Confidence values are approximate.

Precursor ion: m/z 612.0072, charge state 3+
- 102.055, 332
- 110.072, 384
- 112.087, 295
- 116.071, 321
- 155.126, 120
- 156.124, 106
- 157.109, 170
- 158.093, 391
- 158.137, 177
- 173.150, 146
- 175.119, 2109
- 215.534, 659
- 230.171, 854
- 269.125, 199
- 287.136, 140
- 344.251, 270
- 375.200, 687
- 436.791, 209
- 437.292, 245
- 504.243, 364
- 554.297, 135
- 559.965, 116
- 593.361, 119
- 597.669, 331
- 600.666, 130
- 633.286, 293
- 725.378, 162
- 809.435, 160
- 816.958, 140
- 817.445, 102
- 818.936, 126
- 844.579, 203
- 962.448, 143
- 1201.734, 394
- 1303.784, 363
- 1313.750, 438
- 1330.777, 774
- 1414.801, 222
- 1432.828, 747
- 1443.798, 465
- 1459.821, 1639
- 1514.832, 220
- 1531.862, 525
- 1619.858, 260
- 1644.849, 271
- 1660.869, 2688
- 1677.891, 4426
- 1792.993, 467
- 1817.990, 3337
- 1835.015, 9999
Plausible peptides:
1. [TMT6plex]-RK[TMT6plex]EVTEEEAER - 99%
Mods: a TMT 6/10/11-plex tag on the N-terminus and a TMT 6/10/11-plex tag on K2; Monoisotopic mass: 1832.9998 Da; Precursor mass error: -0.0 ppm; Cleavages seen: 5 of 10; From protein: Centrosomal protein of 131 kDa (CEP131, Q9UPN4); Protein positions: 253-263; Stretches of unproven order: R1-E3, V4-E6, A9-E10
Peaks accounted for:
- 175.119: y1
- 375.200: y3
- 504.243: y4
- 633.286: y5
- 962.448: y8
- 436.791: b3^2+
- 1201.734: b6
- 1330.777: b7
- 1459.821: b8
- 157.109: y1-H2O
- 158.093: y1-NH3
- 287.136: y2-NH3
- 1313.750: b7-NH3
- 844.579: a3
- 102.055: E immonium
- 112.087: R-NH3 immonium
- 230.171: cleaved tag

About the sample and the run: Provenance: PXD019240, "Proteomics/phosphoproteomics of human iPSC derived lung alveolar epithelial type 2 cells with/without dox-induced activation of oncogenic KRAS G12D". Taxon: Homo sapiens. Recorded for this sample: strain: iPSC line with NKX2-1 GFP and SFTPC tdTomato reporters; material: iPSC-derived alveolar epithelial type 2 cells; genotype: doxycycline-inducible KRAS G12D in AAVS1; extract: whole proteome; tmt mix: doxycycline vs vehicle. Cleaved with trypsin. Instrument of acquisition: Q Exactive HF-X. Charge deconvolution was applied to those fragments whose charge was readable.